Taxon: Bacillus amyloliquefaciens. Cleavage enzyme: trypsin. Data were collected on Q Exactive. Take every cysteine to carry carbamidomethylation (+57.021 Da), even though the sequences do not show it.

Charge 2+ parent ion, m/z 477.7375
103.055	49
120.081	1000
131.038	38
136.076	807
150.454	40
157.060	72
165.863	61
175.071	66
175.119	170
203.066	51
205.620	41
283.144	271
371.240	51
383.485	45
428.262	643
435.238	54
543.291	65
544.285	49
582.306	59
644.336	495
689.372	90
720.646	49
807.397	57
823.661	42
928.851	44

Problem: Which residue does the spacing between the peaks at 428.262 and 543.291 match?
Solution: The gap amounts to 115.029; the matching residue is aspartate (D) at residue mass 115.027.

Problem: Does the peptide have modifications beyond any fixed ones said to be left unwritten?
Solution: No, there is none to report.

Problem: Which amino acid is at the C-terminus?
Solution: Arginine, written R.

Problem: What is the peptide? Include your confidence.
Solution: {"FYTDGPVR": "99%"}

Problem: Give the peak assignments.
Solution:
120.081  imm. F
136.076  imm. Y
175.119  y1
283.144  a2
371.240  y3
428.262  y4
543.291  y5
644.336  y6
807.397  y7

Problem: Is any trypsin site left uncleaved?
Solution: None present.

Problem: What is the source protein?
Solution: Pyrrolo-quinoline quinone repeat domain-containing protein (BKP66_06095, A0AAP7TBB0), residues 342 to 349 (not unique: other genes encoding it, 1).

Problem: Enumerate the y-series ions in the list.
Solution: y1, y3, y4, y5, y6 and y7.